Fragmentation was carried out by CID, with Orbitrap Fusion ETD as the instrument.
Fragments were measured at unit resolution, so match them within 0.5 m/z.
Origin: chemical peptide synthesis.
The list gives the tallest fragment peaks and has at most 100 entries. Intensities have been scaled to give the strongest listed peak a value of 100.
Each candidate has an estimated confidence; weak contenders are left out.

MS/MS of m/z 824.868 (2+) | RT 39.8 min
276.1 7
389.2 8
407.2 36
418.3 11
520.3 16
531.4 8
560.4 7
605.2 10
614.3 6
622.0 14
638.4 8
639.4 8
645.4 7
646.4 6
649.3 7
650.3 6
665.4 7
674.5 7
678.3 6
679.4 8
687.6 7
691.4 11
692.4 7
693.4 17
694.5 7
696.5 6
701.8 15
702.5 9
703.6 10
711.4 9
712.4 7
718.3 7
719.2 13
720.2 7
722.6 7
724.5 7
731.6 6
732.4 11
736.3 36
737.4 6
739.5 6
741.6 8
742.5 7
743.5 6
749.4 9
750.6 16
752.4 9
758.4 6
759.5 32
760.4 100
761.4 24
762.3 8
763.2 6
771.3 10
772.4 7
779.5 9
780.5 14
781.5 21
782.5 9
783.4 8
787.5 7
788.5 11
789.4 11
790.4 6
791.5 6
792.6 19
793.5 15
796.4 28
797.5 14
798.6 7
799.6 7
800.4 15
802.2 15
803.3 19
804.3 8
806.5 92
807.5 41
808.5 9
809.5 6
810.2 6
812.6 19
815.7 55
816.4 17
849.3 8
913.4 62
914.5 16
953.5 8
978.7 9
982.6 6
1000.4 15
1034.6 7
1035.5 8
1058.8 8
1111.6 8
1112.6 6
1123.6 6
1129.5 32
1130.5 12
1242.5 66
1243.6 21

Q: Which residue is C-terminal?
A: Leucine or isoleucine (L/I)

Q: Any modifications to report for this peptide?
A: Yes; carbamidomethylation on C12.

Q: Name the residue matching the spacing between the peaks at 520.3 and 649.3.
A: The residue mass of glutamate (E) is 129.0, which matches the gap of 129.0.

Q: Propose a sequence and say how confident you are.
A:
#1 ADFSHNQISEIC[+57.0215]DL	99%

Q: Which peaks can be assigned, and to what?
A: 389.2 is y3-H2O; 407.2 is y3; 520.3 is y4; 649.3 is y5; 718.3 is y6-H2O; 736.3 is y6; 737.4 is y6 isotope; 759.5 is b13++; 789.4 is y13++; 800.4 is b7; 815.7 is prec-H2O++; 849.3 is y7; 913.4 is b8; 914.5 is b8 isotope; 982.6 is b9-H2O; 1000.4 is b9; 1111.6 is b10-H2O; 1129.5 is b10; 1130.5 is b10 isotope; 1242.5 is b11; 1243.6 is b11 isotope

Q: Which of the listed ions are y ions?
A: y3, y4, y5, y6, y7 and y13.

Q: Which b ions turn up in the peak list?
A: b7, b8, b9, b10, b11 and b13.

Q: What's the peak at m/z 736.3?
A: The ion y6 accounts for m/z 736.3: the last 6 residues (SEICDL), charge 1+.